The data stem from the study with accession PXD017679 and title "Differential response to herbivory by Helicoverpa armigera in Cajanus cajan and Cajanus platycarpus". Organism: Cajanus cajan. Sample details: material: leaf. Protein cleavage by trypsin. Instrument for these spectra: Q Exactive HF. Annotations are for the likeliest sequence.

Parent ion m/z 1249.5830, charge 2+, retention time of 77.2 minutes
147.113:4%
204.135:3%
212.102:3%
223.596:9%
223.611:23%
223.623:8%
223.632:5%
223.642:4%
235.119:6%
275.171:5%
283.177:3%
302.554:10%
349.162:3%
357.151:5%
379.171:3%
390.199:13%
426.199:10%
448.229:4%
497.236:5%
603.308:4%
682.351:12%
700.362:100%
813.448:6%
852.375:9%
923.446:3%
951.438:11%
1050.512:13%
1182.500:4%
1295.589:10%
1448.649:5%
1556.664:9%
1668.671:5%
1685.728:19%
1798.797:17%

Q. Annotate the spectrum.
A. 147.113 -> y1 | 204.135 -> y2 | 275.171 -> y3 | 390.199 -> y4 | 603.308 -> y7 | 700.362 -> y8 | 813.448 -> y9 | 1448.649 -> y14 | 357.151 -> b4 | 852.375 -> b8 | 951.438 -> b9 | 1050.512 -> b10 | 1556.664 -> b14 | 1685.728 -> b15 | 1798.797 -> b16 | 682.351 -> y8-18 | 1295.589 -> b12-17 | 1668.671 -> b15-17 | 923.446 -> a9 | 212.102 -> int PGG | 235.119 -> int PH | 349.162 -> int PHN | 426.199 -> int PGGVD | 448.229 -> int PHNV | 497.236 -> int PGGVDA

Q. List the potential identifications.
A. NNAGFPHNVVFDEDEIPGGVDAGK
Probability correct: 0.99

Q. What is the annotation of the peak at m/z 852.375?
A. The peak at m/z 852.375 is assigned to b8, which represents the first 8 residues (NNAGFPHN), charge 1+.